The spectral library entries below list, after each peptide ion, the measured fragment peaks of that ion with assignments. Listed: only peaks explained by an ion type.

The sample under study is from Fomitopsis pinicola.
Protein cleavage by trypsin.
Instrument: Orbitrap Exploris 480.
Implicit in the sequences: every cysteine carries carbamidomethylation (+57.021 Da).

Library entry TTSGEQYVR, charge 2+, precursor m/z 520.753
175.108	35	a2
185.092	13	b2-H2O
203.102	21	b2
437.248	11	y3
565.314	22	y4
751.370	28	y6
838.403	100	y7
Probability correct: 98%

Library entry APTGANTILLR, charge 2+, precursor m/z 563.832
141.102	46	a2
159.076	6	int TG
169.097	31	b2
171.113	16	int PT-CO
175.119	16	y1
199.108	14	int PT
238.119	3	int PTG-H2O
252.134	3	b3-H2O
256.130	4	int PTG
270.146	6	b3
288.203	5	y2
299.172	4	a4
327.166	10	b4
344.158	2	int TGAN
370.207	4	a5
384.261	2	y3-NH3
398.202	2	b5
401.286	13	y3
470.781	3	y9-H2O++
471.281	3	y9-H2O++ iso1
514.370	10	y4
519.309	5	y10-H2O++
528.313	38	y10++
554.830	2	p-H2O++
615.419	15	y5
712.440	3	y6-NH3
729.461	31	y6
800.498	16	y7
840.499	4	y8-NH3
857.519	78	y8
940.565	6	y9-H2O
958.568	100	y9
1055.624	7	y10
Probability correct: 99%